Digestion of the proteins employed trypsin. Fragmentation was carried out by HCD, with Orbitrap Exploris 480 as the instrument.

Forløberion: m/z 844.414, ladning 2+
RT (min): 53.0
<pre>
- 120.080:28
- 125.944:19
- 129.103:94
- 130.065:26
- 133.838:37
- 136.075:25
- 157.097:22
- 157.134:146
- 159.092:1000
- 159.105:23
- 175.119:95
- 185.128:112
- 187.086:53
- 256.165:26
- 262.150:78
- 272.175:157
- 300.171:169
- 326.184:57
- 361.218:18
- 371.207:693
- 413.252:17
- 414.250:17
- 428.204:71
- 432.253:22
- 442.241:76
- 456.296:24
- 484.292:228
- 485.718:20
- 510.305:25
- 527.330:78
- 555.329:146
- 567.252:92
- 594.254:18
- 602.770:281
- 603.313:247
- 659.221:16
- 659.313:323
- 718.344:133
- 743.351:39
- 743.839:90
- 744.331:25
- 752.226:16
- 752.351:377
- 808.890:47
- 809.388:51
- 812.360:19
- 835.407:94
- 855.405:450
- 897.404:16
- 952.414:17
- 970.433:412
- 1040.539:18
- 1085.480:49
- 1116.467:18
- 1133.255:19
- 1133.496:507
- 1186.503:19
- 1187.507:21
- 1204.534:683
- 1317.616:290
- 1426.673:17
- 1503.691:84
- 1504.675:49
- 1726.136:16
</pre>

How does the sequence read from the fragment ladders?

The precursor sits at m/z 844.414 with charge 2+, so the neutral mass is 1686.813 Da.

The y series goes from the C-terminus, and its starting value is water plus a proton (19.018):
y1 175.119: +156.101 = R
y2 262.150: +87.031 = S
y3 361.218: +99.068 = V
y4 432.253: +71.035 = A
y? 718.344: +286.091 = a gap that this step does not resolve
y? 855.405: +137.061 = H
y? 970.433: +115.028 = D
y? 1133.496: +163.063 = Y
y? 1204.534: +71.038 = A
y? 1317.616: +113.082 = L/I
y? 1503.691: +186.075 = W
The gap from the last y ion to the whole peptide (MH+) is 184.13, which corresponds to a gap that may be A + L/I (this step gives no order)

b ions: N-terminus first, starting mass one proton (1.007):
b2 185.128: +184.121 = a gap that may be A + L/I (this step gives no order)
b3 371.207: +186.079 = W
b4 484.292: +113.085 = L/I
b5 555.329: +71.037 = A
b? 1426.673: +871.344 = a gap that this step does not resolve
Interval from the last b ion to the full peptide (MH+ less H2O): 243.14 = a gap that may be D + K, or R + S (this step gives no order)

Putting the steps together: [184.121]WLAYDH[286.091]AVSR. This is not a full sequence. Leu and Ile weigh the same, so both are written L.

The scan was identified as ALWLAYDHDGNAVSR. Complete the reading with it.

AL weighs 184.121, for the gap of 184.121.
DGN weighs 286.091, for the gap of 286.091.
Peptide mass: 1686.811 Da (calculated).

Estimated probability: 99%
Assigned peaks: 175.12 y1, 262.15 y2, 361.22 y3, 432.25 y4, 718.34 y7, 855.41 y8, 428.20 y8^2+, 970.43 y9, 485.72 y9^2+, 1133.50 y10, 567.25 y10^2+, 1204.53 y11, 602.77 y11^2+, 1317.62 y12, 659.31 y12^2+, 1503.69 y13, 752.35 y13^2+, 808.89 y14^2+, 185.13 b2, 371.21 b3, 484.29 b4, 555.33 b5, 1426.67 b13, 414.25 y4-H2O, 952.41 y9-H2O, 1116.47 y10-NH3, 1187.51 y11-NH3, 594.25 y11-NH3^2+, 743.35 y13-H2O^2+, 743.84 y13-NH3^2+, 157.13 a2, 456.30 a4, 527.33 a5, 835.41 prec-H2O^2+, 272.18 internal-LW-CO, 300.17 internal-LW, 413.25 internal-LWL, 136.08 imm. Y, 159.09 imm. W, 809.39 y14^2+ 13C